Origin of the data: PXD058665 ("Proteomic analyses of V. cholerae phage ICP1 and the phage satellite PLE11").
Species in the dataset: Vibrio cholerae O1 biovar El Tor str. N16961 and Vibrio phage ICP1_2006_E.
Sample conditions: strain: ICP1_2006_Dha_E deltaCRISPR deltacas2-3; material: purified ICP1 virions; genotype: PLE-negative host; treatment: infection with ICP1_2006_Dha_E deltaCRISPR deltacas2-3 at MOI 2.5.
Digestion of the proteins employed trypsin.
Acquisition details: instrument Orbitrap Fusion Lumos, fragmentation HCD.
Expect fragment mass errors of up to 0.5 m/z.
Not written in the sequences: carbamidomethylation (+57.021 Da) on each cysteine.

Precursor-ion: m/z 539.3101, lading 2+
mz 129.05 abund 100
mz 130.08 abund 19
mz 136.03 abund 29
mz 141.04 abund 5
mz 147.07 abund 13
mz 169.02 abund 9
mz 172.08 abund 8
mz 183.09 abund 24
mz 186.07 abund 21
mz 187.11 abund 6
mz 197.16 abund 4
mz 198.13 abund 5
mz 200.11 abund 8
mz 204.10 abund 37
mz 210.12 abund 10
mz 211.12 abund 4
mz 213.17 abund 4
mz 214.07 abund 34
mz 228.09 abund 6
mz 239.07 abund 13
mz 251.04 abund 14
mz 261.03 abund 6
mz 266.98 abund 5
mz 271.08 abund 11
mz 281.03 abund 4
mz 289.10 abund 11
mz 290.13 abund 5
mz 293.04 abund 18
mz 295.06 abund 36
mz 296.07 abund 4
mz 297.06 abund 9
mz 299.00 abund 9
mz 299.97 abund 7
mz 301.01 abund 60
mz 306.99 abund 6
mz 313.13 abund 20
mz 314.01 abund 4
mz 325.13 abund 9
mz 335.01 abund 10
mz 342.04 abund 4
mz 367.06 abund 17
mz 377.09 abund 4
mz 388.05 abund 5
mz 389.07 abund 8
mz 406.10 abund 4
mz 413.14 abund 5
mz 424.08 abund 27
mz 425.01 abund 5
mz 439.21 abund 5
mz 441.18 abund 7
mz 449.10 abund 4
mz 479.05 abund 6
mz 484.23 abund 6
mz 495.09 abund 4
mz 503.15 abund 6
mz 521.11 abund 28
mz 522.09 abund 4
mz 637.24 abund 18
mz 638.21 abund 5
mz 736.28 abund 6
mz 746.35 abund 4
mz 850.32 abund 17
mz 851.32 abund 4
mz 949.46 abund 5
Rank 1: KVNVVNGYGK - 99%
Mods: none
Elemental formula: C48H80N14O14
Calculated monoisotopic mass: 1076.5978 Da
Error: +7.2 ppm
Intensity explained: 47%
Cleavages seen: 7 of 9
Neutral mass: 1076.606 Da
What each peak is: y1-H2O (129.05) | Y immonium (136.03) | y1 (147.07) | y2-H2O (186.07) | a2 (200.11) | y2 (204.10) | b2-H2O (210.12) | b2 (228.09) | b3-NH3 (325.13) | b3 (342.04) | y3 (367.06) | y4-H2O (406.10) | a4 (413.14) | y4 or b4-NH3 (424.08) | b4 (441.18) | y5-NH3 (521.11) | y5-NH3 M+1 (522.09) | y6 (637.24) | y6 M+1 (638.21) | y7 (736.28) | y8 (850.32) | y8 M+1 (851.32) | y9 (949.46)